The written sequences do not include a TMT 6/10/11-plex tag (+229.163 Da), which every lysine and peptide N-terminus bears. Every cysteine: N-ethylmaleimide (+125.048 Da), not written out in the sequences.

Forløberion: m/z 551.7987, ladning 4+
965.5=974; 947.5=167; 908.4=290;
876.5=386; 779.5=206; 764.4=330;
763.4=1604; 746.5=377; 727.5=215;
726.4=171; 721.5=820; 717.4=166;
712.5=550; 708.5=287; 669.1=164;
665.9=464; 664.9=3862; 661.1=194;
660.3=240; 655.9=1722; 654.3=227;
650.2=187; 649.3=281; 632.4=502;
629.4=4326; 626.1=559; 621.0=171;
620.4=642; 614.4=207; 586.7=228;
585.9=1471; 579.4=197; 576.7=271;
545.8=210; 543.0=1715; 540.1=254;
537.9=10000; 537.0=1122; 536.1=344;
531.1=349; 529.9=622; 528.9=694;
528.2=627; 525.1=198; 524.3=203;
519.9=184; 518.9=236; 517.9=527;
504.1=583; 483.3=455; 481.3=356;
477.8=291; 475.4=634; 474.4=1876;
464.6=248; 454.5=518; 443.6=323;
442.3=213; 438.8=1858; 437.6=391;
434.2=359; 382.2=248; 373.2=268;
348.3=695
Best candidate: TLSTMIASDTSGDYRK [99%]
Mods: only the fixed ones
Error: +4.4 ppm
Bonds covered: 5 of 15
Protein: Annexin A7 (Anxa7, Q07076)
Position in protein: 440-455
Species: Mus musculus
Measured neutral mass: 2203.166 Da
Residues the ladder does not order: T1-T4, D9-K16
Marked peaks:
965.5=974 "?"; 947.5=167 "?"; 908.4=290 "?";
876.5=386 "b6"; 779.5=206 "?"; 764.4=330 "b5 13C";
763.4=1604 "b5"; 746.5=377 "?"; 727.5=215 "?";
726.4=171 "?"; 721.5=820 "y11++"; 717.4=166 "?";
712.5=550 "?"; 708.5=287 "?"; 669.1=164 "?";
665.9=464 "?"; 664.9=3862 "y10++"; 661.1=194 "?";
660.3=240 "?"; 655.9=1722 "y10-H2O++"; 654.3=227 "?";
650.2=187 "?"; 649.3=281 "?"; 632.4=502 "b4";
629.4=4326 "y9++"; 626.1=559 "?"; 621.0=171 "?";
620.4=642 "?"; 614.4=207 "b4-H2O"; 586.7=228 "?";
585.9=1471 "y8++"; 579.4=197 "?"; 576.7=271 "?";
545.8=210 "?"; 543.0=1715 "?"; 540.1=254 "?";
537.9=10000 "?"; 537.0=1122 "?"; 536.1=344 "?";
531.1=349 "?"; 529.9=622 "?"; 528.9=694 "?";
528.2=627 "?"; 525.1=198 "?"; 524.3=203 "?";
519.9=184 "?"; 518.9=236 "?"; 517.9=527 "?";
504.1=583 "?"; 483.3=455 "?"; 481.3=356 "?";
477.8=291 "?"; 475.4=634 "?"; 474.4=1876 "b7++";
464.6=248 "?"; 454.5=518 "?"; 443.6=323 "?";
442.3=213 "?"; 438.8=1858 "b6++"; 437.6=391 "?";
434.2=359 "?"; 382.2=248 "?"; 373.2=268 "?";
348.3=695 "?"

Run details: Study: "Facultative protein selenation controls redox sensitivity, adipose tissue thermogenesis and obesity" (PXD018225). Sample source (organism): Mus musculus. The sample was digested using trypsin. The spectra come from LTQ Orbitrap Velos, and fragmentation was by CID. MS2 resolution: low (0.5 m/z tolerance).